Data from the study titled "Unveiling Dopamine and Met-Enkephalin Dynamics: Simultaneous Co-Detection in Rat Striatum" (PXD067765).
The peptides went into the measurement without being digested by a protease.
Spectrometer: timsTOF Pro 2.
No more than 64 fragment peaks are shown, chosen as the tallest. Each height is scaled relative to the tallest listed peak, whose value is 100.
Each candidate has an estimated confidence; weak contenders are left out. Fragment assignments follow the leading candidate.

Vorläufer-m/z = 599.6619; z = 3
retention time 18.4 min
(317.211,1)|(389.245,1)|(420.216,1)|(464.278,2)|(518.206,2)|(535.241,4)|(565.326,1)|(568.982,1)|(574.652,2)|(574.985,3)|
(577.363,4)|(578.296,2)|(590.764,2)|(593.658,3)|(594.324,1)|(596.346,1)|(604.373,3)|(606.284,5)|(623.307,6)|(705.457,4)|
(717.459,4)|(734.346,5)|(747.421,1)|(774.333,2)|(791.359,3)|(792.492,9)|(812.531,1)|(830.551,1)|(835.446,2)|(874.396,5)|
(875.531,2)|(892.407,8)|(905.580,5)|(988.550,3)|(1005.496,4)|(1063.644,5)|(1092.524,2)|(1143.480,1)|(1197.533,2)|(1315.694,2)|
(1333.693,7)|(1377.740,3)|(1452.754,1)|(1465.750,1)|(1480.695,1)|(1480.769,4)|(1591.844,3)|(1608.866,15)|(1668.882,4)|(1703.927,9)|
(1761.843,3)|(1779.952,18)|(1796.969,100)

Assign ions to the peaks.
{"317.211": "y3", "389.245": "internal-KIF", "420.216": "b4", "464.278": "y4", "535.241": "b5", "577.363": "y5", "578.296": "a6", "593.658": "precursor-H2O 3+", "596.346": "y11 2+", "606.284": "b6", "705.457": "y6", "734.346": "b7", "774.333": "b8-NH3", "791.359": "b8", "792.492": "y7", "874.396": "b9-H2O", "892.407": "b9", "905.580": "y8", "1005.496": "b10", "1063.644": "y10", "1092.524": "b11", "1315.694": "b13-H2O", "1333.693": "b13", "1377.740": "y13", "1452.754": "a14", "1480.769": "b14", "1591.844": "b15-NH3", "1608.866": "b15", "1668.882": "y16", "1703.927": "b16-H2O", "1796.969": "precursor"}

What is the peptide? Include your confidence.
{"KGAYDAQGTLSKIFKLG": "very strong, 99%"}

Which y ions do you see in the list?
y3, y4, y5, y6, y7, y8, y10, y11, y13 and y16.

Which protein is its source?
Myelin basic protein (Mbp, P02688), residues 166 to 182.